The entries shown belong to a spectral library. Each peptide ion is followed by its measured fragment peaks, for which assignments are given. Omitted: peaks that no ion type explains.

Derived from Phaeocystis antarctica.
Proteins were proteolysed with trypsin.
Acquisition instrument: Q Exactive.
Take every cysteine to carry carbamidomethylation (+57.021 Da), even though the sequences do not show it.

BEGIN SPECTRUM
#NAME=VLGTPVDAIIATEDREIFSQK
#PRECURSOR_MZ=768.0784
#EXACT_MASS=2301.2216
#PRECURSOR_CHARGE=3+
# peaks
185.164; 100 a2+
213.159; 68 b2+
258.144; 28 y2-NH3+
270.181; 29 b3+
371.229; 13 b4+
468.278; 13 b5+
868.445; 11 y15++
868.948; 13 y15++ M+1
907.489; 31 y7+
966.501; 43 y17++
1045.540; 28 y19++
1252.607; 33 y10+
1323.631; 45 y11+
1436.723; 48 y12+
1549.820; 11 y13+
END SPECTRUM
Probability: 99%

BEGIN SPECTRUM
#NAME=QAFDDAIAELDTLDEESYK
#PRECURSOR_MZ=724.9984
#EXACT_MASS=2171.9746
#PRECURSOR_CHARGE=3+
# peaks
200.102; 17 b2+
300.156; 23 int(DAI)
302.098; 18 int(DDA)
310.176; 33 y2+
378.129; 22 int(FDD)
397.206; 56 y3+
449.165; 19 int(AFDD)
526.251; 27 y4+
559.211; 25 b5-H2O+
560.197; 34 b5-NH3+
630.247; 47 b6-H2O+
631.235; 50 b6-NH3+
648.261; 62 b6+
655.292; 42 y5+
743.335; 32 b7-H2O+
744.328; 18 b7-NH3+
761.341; 36 b7+
770.318; 100 y6+
943.420; 19 b9-H2O+
961.436; 18 b9+
984.450; 54 y8+
1081.456; 27 y9-H2O+
1099.474; 85 y9+
1212.550; 28 y10+
1341.592; 18 y11+
1412.639; 18 y12+
END SPECTRUM
Probability: 99%